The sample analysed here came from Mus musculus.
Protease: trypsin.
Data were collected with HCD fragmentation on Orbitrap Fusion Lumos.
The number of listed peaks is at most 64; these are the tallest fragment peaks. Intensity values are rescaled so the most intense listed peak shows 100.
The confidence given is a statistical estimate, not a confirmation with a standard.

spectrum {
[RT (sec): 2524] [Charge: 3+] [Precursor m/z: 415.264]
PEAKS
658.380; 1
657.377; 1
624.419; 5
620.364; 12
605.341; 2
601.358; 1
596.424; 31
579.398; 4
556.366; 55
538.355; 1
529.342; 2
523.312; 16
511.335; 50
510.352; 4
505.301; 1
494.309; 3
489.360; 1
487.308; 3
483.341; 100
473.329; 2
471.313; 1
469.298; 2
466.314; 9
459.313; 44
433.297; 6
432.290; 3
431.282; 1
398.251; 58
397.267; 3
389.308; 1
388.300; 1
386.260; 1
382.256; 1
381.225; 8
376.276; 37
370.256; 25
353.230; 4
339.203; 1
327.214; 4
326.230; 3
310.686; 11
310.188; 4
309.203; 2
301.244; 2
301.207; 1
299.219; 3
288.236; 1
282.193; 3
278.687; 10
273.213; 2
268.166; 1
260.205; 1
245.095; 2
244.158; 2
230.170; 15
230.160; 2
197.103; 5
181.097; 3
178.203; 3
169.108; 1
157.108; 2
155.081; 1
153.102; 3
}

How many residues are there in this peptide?
Number of residues: 9.

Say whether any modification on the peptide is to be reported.
Yes, this peptide carries oxidation on M8 and a TMT 6/10/11-plex tag on K9.

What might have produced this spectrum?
{"RGIAIIPM[+15.9949]K[+229.1629]": 0.99}

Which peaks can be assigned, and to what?
197.103 [b2-NH3], 230.170 [tag ion], 278.687 [y3-CH4SO^2], 299.219 [a3], 309.203 [b3-H2O], 310.188 [b3-NH3], 310.686 [y3^2], 327.214 [b3], 370.256 [a4], 376.276 [y1], 381.225 [b4-NH3], 398.251 [b4], 459.313 [y2-CH4SO], 483.341 [a5], 494.309 [b5-NH3], 505.301 [y2-H2O], 511.335 [b5], 523.312 [y2], 556.366 [y3-CH4SO], 596.424 [a6], 620.364 [y3], 624.419 [b6]

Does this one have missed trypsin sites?
1; cleavage was missed after R1.

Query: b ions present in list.
b3, b4, b5 and b6.

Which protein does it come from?
Aldehyde oxidase 3 (Aox3, G3X982), residues 1001 to 1009.